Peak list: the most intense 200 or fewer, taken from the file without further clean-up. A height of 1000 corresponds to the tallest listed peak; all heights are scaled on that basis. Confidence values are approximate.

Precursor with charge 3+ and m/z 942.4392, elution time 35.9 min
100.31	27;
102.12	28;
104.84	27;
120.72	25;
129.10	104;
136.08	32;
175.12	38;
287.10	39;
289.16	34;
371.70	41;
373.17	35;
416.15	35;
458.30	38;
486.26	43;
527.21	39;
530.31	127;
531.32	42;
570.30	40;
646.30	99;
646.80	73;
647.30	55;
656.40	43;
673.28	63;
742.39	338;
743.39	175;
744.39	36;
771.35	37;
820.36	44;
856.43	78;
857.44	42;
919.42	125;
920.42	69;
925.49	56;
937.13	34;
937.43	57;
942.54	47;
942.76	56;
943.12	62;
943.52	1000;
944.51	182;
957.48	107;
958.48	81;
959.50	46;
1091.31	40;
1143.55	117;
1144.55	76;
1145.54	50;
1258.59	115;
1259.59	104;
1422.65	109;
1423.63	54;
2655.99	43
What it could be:
  DGNEKEFVKEDIYDGETNPDLQNR (prob. 99%)
Molecular formula: C119H181N33O47
Calculated monoisotopic mass: 2824.2788 Da
Error: +6.0 ppm
Explained intensity: 51%
Protein's organism: Saccharomyces cerevisiae
Order taken from the database: D1-N3, K5-E6, K9-D11, I12-Y13, G15-E16, P19-D20, L21-Q22
What each peak is: 136.08 [immonium Y], 175.12 [y1], 287.10 [b3], 289.16 [y2], 371.70 [y6(2+)], 373.17 [internal-KED], 416.15 [b4], 486.26 [internal-KEDI], 527.21 [b5-NH3], 530.31 [y4], 531.32 [y4+i], 646.30 [b11(2+)], 646.80 [b11(2+)+i], 647.30 [b11(2+)+2i], 673.28 [b6], 742.39 [y6], 743.39 [y6+i], 744.39 [y6+2i], 820.36 [b7], 856.43 [y7], 857.44 [y7+i], 919.42 [b8], 920.42 [b8+i], 957.48 [y8], 958.48 [y8+i], 1143.55 [y10], 1144.55 [y10+i], 1258.59 [y11], 1259.59 [y11+i]

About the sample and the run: The sample originates from Saccharomyces cerevisiae. Enzyme used for proteolysis: trypsin. Peptide fragmentation: HCD.